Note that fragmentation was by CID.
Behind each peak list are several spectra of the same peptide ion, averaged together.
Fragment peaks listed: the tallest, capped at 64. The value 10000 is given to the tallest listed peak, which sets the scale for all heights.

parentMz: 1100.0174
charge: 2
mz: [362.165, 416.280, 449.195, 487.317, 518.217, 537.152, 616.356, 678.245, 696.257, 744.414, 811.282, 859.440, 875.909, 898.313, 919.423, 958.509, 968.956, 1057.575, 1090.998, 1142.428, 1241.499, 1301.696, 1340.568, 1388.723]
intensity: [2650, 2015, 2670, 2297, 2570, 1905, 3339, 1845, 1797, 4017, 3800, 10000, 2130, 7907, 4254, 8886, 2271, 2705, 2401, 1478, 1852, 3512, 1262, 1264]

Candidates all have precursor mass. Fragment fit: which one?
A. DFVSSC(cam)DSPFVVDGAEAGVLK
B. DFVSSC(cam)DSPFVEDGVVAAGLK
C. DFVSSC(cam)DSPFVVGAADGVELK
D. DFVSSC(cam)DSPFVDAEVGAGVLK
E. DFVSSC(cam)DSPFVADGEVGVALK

A = DFVSSC(cam)DSPFVVDGAEAGVLK. Number of matched b and y ions: 20 for A, 14 for B, 16 for C, 16 for D and 15 for E.

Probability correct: 0.99
Peaks accounted for:
416.28 y4
487.32 y5
616.36 y6
744.41 y8
859.44 y9
958.51 y10
1057.58 y11
1301.70 y13
1388.72 y14
875.91 y17++
919.42 y18++
968.96 y19++
362.17 b3
449.20 b4
696.26 b6
811.28 b7
898.31 b8
1142.43 b10
1241.50 b11
1340.57 b12
518.22 b5-H2O
678.25 b6-H2O
1091.00 parent-H2O++